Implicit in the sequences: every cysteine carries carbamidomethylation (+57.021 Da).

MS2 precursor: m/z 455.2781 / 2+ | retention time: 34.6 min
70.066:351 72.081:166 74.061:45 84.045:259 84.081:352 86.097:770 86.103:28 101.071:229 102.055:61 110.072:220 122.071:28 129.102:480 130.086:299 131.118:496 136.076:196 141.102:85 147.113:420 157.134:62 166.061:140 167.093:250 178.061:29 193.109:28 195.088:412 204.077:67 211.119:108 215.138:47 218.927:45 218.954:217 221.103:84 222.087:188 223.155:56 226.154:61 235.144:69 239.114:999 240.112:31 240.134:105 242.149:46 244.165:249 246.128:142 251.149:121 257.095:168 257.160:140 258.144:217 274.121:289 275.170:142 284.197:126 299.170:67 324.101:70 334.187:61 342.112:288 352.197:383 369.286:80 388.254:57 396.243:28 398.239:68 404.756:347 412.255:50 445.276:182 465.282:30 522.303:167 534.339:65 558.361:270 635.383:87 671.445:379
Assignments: {"147.113": "y1 +K", "275.170": "y2 +Q", "388.254": "y3 +L", "445.276": "y4 +G", "558.361": "y5 +L", "671.445": "y6 +L", "404.756": "y7^2 +H", "239.114": "b2 +TH", "352.197": "b3 +L", "465.282": "b4 +L", "522.303": "b5 +G", "635.383": "b6 +L", "129.102": "y1-18", "130.086": "y1-17", "257.160": "y2-18", "258.144": "y2-17", "396.243": "y7-17^2", "221.103": "b2-18", "334.187": "b3-18", "74.061": "a1", "211.119": "a2", "223.155": "internal-HL-28", "242.149": "internal-LQ", "251.149": "internal-HL", "284.197": "internal-LLG", "299.170": "internal-GLQ", "412.255": "internal-LGLQ", "84.045": "imm. Q-17", "84.081": "imm. K-17", "86.097": "imm. L/I", "101.071": "imm. Q", "110.072": "imm. H"}
Possible identities:
  THLLGLQK (99%)
Modified residues: none
Calculated monoisotopic mass: 908.5444 Da
Bonds covered: 7 of 7
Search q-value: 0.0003
Order taken from the database: none

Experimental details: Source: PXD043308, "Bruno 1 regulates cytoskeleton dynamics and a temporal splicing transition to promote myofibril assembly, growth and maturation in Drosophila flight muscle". The sample material stems from Drosophila melanogaster. Experimental condition: material: flight muscle. Enzyme used for proteolysis: trypsin. Fragmentation by HCD; spectra measured on Q Exactive HF.